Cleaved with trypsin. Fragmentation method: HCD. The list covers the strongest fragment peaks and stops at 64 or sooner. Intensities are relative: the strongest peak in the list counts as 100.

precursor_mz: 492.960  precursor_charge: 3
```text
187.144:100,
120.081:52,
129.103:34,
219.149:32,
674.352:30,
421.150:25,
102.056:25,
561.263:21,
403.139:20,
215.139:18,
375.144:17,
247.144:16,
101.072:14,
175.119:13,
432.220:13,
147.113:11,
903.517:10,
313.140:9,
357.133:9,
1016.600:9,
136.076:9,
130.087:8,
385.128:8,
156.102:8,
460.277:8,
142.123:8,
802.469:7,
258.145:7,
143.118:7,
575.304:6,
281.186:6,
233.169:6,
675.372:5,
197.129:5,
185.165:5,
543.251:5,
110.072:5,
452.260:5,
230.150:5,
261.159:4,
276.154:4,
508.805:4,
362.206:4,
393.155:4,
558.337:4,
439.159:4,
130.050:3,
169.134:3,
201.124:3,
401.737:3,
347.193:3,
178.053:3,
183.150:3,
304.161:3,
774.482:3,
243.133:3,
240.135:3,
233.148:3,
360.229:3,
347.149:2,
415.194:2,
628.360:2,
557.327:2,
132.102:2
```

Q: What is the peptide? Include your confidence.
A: TIFVLTKVDLAEK
Conf.: very strong

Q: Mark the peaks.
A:
m/z 187.144: a2
m/z 120.081: Imm-F
m/z 129.103: y1-H2O
m/z 102.056: Imm-E
m/z 215.139: b2
m/z 147.113: y1
m/z 903.517: y8
m/z 1016.600: y9
m/z 130.087: y1-NH3
m/z 460.277: y4
m/z 802.469: y7
m/z 258.145: y2-H2O
m/z 575.304: y5
m/z 197.129: b2-H2O
m/z 452.260: y8++
m/z 276.154: y2
m/z 508.805: y9++
m/z 362.206: b3
m/z 558.337: y10++
m/z 401.737: y7++
m/z 347.193: y3
m/z 360.229: internal IFV
m/z 557.327: b10-NH3++

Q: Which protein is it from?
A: Dynamin-like GTPase OPA1, mitochondrial (OPA1, O60313), residues 462 to 474.

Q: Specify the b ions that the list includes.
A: b2 and b3.